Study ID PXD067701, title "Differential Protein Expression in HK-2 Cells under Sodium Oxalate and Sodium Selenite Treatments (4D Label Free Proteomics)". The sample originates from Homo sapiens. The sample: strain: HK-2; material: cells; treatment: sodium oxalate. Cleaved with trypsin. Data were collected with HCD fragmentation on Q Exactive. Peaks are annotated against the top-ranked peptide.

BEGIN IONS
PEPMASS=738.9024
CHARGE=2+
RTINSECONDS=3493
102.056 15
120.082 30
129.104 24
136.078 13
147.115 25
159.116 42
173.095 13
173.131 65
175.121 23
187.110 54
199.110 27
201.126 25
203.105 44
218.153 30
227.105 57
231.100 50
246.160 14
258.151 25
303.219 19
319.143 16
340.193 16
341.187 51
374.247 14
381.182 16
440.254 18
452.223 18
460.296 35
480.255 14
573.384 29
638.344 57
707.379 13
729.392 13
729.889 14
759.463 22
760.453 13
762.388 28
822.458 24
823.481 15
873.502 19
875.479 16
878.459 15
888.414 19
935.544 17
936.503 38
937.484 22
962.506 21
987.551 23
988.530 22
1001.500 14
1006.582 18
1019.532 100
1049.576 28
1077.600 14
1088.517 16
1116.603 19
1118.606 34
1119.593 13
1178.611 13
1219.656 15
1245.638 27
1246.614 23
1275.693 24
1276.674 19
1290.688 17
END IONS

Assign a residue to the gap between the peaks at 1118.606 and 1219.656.
The peaks are 101.050 apart, matching threonine (T) with residue mass 101.048.

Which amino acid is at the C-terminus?
It is lysine (K).

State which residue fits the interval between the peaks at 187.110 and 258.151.
The spacing comes out at 71.041. That corresponds to alanine (A), residue mass 71.037.

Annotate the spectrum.
y1-H2O at 129.104, y1 at 147.115, a2 at 159.116, b2 at 187.110, b3 at 258.151, b4-H2O at 341.187, y3 at 374.247, b5-H2O at 440.254, parent-H2O^2+ at 729.889, y6 at 762.388, y7 at 875.479, y8 at 962.506, y9 at 1019.532, y10 at 1118.606, y11 at 1219.656, y12 at 1290.688

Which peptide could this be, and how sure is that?
  SVATVGSIC(cam)DLNLK, probability 0.99